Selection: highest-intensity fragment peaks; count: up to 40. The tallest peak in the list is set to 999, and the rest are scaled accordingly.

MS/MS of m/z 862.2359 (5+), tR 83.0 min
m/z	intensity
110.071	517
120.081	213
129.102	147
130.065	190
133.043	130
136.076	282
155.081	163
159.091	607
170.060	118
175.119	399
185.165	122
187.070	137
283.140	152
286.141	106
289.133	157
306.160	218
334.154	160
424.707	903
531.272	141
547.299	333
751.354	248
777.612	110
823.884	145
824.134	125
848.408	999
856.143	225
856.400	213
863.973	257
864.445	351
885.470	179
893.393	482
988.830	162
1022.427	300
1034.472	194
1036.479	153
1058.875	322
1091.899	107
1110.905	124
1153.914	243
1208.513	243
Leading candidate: LVNSQC(cam)EFERRKPDGTTTLGLLHPVDPIVGEPGYC(cam)PVR (prob. 0.60)
Ions assigned:
* 175.119 = y1
* 531.272 = y4
* 751.354 = y6
* 848.408 = y7
* 424.707 = y7 2+
* 1034.472 = y9
* 988.830 = b26 3+
* 1058.875 = b28 3+
* 1091.899 = b29 3+
* 1110.905 = b30 3+
* 1153.914 = b31 3+
* 185.165 = a2
* 155.081 = int PG
* 187.070 = int GE
* 286.141 = int VGE
* 110.071 = Imm-H
* 120.081 = Imm-F
* 133.043 = Imm-C(cam)
* 136.076 = Imm-Y

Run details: Material from Homo sapiens was analysed. The sample: strain: Expi293F; material: purified recombinant PBAF complex bound to acetylated nucleosome; treatment: DSS cross-linking with ADP-BeF3. Digestion was done with trypsin. Acquisition: HCD on Q Exactive.